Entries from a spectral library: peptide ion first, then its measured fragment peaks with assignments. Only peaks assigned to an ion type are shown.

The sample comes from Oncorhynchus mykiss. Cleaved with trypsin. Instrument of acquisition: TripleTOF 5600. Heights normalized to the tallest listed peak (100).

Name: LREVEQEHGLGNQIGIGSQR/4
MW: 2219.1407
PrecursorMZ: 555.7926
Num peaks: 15
253.17 4 b(2)-NH3
273.12 3 internal GSQ
390.21 7 y(3)
430.20 5 y(4)-NH3
447.23 33 y(4)
498.30 8 b(4)
560.32 15 y(5)
596.32 6 b(10)++
617.33 100 y(6)
681.84 15 b(12)++
830.93 8 b(15)++
884.44 10 b(7)
1021.50 6 b(8)
1248.63 8 b(11)
1490.72 55 b(13)
Probability correct: 0.99

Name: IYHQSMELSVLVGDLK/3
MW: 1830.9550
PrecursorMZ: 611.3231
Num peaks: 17
260.20 28 y(2)
286.14 10 internal GDL
385.21 18 internal LVGD
414.21 15 b(3)
432.25 29 y(4)
531.31 75 y(5)
542.27 10 b(4)
644.40 100 y(6)
743.47 43 y(7)
830.51 41 y(8)
889.39 45 b(7)
943.58 11 y(9)
1002.47 30 b(8)
1071.49 32 b(9)-H2O
1072.47 10 b(9)-NH3
1089.51 18 b(9)
1170.54 12 b(10)-H2O
Probability correct: 0.99

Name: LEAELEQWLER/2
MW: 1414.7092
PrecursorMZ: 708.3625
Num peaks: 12
215.14 39 a(2)
243.14 62 b(2)
314.17 10 b(3)
399.24 10 y(3)-H2O
417.25 26 y(3)
603.32 45 y(4)
731.39 49 y(5)
860.42 53 y(6)
973.51 89 y(7)
1102.55 39 y(8)
1173.59 100 y(9)
1302.62 13 y(10)
Probability correct: 0.98

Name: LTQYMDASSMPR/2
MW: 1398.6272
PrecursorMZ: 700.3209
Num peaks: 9
215.14 12 b(2)
325.19 17 b(3)-H2O
577.28 17 y(5)
648.31 41 y(6)
763.35 35 y(7)
894.37 41 y(8)
1057.45 100 y(9)
1168.48 17 y(10)-NH3
1185.50 12 y(10)
Probability correct: 0.99

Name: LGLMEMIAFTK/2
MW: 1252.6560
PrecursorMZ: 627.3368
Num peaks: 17
233.10 7 internal ME-CO
248.16 12 y(2)
261.09 12 internal ME
284.20 23 b(3)
377.22 4 y(3)-H2O
395.23 15 y(3)
466.27 25 y(4)
505.22 4 internal LMEM
579.35 14 y(5)
675.32 7 b(6)
710.39 27 y(6)
821.42 6 y(7)-H2O
839.43 100 y(7)
970.46 87 y(8)
1083.56 11 y(9)
1122.56 3 y(10)-H2O
1140.58 41 y(10)
Probability correct: 0.99

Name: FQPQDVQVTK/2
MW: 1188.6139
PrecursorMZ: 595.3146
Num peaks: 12
248.16 6 y(2)
259.11 5 b(2)-NH3
276.13 13 b(2)
341.14 4 internal PQD
440.21 5 internal PQDV
449.24 3 y(8)-NH3++
475.29 4 y(4)
574.36 4 y(5)
689.38 8 y(6)
817.43 4 y(7)
897.47 4 y(8)-NH3
914.49 100 y(8)
Probability correct: 0.99